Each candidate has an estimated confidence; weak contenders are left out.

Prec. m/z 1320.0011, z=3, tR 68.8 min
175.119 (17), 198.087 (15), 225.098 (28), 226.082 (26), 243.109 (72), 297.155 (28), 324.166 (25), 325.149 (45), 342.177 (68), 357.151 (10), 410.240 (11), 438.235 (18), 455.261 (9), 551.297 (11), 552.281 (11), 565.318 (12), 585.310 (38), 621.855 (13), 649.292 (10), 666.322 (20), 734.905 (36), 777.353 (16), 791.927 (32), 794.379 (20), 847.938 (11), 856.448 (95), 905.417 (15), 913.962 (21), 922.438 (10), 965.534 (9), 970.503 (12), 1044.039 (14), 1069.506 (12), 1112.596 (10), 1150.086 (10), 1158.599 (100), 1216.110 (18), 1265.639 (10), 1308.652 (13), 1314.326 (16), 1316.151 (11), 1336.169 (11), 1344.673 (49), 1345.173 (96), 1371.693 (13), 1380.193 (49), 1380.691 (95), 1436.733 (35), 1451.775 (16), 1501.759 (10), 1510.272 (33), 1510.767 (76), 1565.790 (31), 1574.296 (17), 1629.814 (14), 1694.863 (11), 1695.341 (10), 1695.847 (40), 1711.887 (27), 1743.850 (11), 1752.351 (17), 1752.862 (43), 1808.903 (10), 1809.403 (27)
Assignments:
175.12,y1 +R
585.31,y5
565.32,y9(2+)
621.86,y10(2+) +L
734.91,y12(2+) +PE
791.93,y13(2+) +N
1711.89,y14 +E
856.45,y14(2+)
913.96,y15(2+) +D
970.50,y16(2+) +I
1044.04,y17(2+) +F
1158.60,y19(2+) +TQ
1216.11,y20(2+) +D
1265.64,y21(2+) +V
1316.15,y22(2+) +T
1344.67,y23(2+) +G
1380.19,y24(2+) +A
1436.73,y25(2+) +L
1510.27,y26(2+) +F
1574.30,y27(2+) +Q
1695.34,y29(2+) +NQ
1808.90,y31(2+) +LN
243.11,b2 +QN
342.18,b3 +V
455.26,b4 +L
965.53,y8-17
1112.60,y9-17
1451.78,y12-17
1694.86,y14-17
847.94,y14-17(2+)
1150.09,y19-17(2+)
1336.17,y23-17(2+)
1501.76,y26-17(2+)
1629.81,y28-17(2+)
225.10,b2-18
226.08,b2-17
324.17,b3-18
325.15,b3-17
438.24,b4-17
551.30,b5-18
552.28,b5-17
666.32,b6-17
794.38,b7-17
922.44,b8-17
1069.51,b9-17
1510.77,b14-17
1314.33,precursor-17(3+)
297.16,internal PAQ
357.15,internal NNQ
1345.17,y23(2+) isotope
1380.69,y24(2+) isotope
1809.40,y31(2+) isotope
Putative peptide: QNVLNNQQFLAGTVDTQFIDENPELFQLRPAQNR
Reliability: confident, 99%
Modifications: none; Formula: C173H269N51O56; Theoretical neutral mass: 3956.9769 Da; Precursor mass error: +1.1 ppm; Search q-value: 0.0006; Protein match: Pyruvate carboxylase, mitochondrial (PC, P11498); Precursor neutral mass: 3956.981 Da

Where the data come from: Source organism: Homo sapiens. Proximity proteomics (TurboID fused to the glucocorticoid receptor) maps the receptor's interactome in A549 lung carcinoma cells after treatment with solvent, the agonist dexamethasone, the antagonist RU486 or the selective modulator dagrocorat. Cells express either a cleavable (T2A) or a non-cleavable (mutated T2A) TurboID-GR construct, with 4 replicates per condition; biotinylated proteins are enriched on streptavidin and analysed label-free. Recorded for this sample: strain: A549; material: cells; extract: streptavidin pull-down of biotinylated proteins. The protease here was trypsin. The instrument in this experiment was Q Exactive HF; ions were fragmented by HCD.